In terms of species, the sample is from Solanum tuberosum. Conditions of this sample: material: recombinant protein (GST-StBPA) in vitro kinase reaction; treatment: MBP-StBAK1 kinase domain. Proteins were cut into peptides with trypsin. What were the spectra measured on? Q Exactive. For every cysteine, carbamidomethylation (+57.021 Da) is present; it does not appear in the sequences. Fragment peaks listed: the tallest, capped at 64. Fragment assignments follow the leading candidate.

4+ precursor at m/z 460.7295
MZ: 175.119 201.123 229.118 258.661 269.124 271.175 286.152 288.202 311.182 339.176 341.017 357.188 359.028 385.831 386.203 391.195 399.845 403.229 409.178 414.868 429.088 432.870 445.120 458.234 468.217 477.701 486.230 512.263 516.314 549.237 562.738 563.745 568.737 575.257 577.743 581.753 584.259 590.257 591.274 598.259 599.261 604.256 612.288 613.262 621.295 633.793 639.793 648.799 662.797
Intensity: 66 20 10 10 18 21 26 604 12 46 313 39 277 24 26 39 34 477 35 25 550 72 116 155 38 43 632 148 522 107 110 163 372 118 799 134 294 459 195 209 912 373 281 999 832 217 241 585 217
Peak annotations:
175.119 y1 +R
288.202 y2 +I
403.229 y3 +D
516.314 y4 +L
258.661 y4²⁺
512.263 y9²⁺
621.295 y11²⁺ +SM
286.152 b2 +ER
357.188 b3 +A
486.230 b4 +E
549.237 b9²⁺
577.743 b10²⁺ +G
613.262 b11²⁺ +A
662.797 b12²⁺ +V
271.175 y2-NH3
386.203 y3-NH3
612.288 y11-H2O²⁺
269.124 b2-NH3
339.176 b3-H2O
468.217 b4-H2O
568.737 b10-H2O²⁺
604.256 b11-H2O²⁺
458.234 a4
201.123 int. IS
229.118 int. LD
Proposed peptide: ERAEISMLEGAVLDIR with a calcium ion in place of two protons (+37.947 Da) (unlocalised)
ID confidence: highly likely
Protein: Glutathione S-transferase class-mu 26 kDa isozyme (P08515) | Residues: 88-103 | Taxon: Schistosoma japonicum | Measured neutral mass: 1838.889 Da